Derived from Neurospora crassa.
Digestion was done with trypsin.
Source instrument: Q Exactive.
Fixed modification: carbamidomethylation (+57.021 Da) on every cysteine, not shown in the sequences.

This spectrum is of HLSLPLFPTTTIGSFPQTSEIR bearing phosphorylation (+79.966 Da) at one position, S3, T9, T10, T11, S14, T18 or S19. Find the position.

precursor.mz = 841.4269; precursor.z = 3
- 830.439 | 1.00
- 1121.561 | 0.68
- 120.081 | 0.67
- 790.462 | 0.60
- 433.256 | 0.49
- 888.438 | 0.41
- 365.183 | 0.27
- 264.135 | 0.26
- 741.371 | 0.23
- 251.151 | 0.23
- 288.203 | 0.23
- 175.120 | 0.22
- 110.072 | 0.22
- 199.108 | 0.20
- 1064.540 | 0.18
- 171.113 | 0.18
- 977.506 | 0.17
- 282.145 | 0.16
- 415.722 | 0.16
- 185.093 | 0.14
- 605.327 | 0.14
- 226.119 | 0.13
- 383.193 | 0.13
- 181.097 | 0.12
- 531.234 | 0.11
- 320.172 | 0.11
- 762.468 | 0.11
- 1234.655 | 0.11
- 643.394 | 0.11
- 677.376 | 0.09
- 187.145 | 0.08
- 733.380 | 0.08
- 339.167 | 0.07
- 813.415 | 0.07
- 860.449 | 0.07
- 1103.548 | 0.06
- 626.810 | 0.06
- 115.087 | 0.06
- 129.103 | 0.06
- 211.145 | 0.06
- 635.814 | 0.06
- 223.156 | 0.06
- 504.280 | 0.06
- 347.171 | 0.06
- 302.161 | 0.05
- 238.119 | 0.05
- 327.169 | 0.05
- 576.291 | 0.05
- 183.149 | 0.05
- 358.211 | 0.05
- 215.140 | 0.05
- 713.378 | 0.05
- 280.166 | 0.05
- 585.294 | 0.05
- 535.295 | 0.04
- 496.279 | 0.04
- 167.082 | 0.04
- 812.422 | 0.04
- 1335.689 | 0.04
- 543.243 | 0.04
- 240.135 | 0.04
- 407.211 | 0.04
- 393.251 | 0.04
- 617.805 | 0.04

The site is S3: HLS[Phospho]LPLFPTTTIGSFPQTSEIR. With the modification on S3 there is a fit to b4 at 531.234, b6 at 741.371 and b7 at 888.438; with it on T9 there is not. b4 at 531.234, b6 at 741.371 and b7 at 888.438 can be explained by S3 but not by T10. The assignment to S3 agrees with b4 at 531.234, b6 at 741.371 and b7 at 888.438, while the assignment to T11 does not.

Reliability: 99%
Explained peaks: imm H (110.072), imm F (120.081), internal-IG (171.113), y1 (175.120), internal-PT-18 (181.097), internal-LP-28 (183.149), internal-TI-28 (187.145), internal-PT (199.108), internal-LP (211.145), internal-TI (215.140), a2 (223.156), internal-PQ (226.119), b2 (251.151), y2 (288.203), b3-98 (320.172), internal-PQT (327.169), internal-PLF (358.211), y7-17^2+ (407.211), y7^2+ (415.722), b4-98 (433.256), y4 (504.280), b4 (531.234), internal-PQTSE (543.243), b10-18^2+ (585.294), y5 (605.327), b11-18^2+ (635.814), b6-98 (643.394), a6 (713.378), y6 (733.380), b6 (741.371), b7-98 (790.462), y7-18 (812.422), y7-17 (813.415), y7 (830.439), a7 (860.449), b7 (888.438), y8 (977.506), y9 (1064.540), y10-18 (1103.548), y10 (1121.561), y11 (1234.655), y12 (1335.689)